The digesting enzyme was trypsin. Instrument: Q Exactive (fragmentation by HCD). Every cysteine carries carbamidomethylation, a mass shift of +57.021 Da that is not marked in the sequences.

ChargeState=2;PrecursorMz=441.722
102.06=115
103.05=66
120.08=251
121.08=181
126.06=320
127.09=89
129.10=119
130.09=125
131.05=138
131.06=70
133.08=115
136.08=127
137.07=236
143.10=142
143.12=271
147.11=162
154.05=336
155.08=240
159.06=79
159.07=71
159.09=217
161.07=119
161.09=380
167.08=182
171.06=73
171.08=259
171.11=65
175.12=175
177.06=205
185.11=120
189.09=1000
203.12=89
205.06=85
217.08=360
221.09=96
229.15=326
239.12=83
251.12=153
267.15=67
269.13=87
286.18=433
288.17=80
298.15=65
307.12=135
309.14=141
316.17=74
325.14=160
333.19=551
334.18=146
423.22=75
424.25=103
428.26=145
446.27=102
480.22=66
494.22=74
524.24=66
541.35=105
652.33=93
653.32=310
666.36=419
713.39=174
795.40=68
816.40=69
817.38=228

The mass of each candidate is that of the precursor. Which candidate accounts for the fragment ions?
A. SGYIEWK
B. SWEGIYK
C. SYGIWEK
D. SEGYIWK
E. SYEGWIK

Selected: D, SEGYIWK. Compare the matched b and y ions: 3 for A, 2 for B, 2 for C, 6 for D and 3 for E.

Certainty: 98%
Identified fragments: 102.06 = imm. E, 129.10 = y1-H2O, 130.09 = y1-NH3, 136.08 = imm. Y, 147.11 = y1, 159.09 = imm. W, 189.09 = a2, 217.08 = b2, 316.17 = y2-NH3, 333.19 = y2, 334.18 = int GYI, 446.27 = y3, 666.36 = y5, 795.40 = y6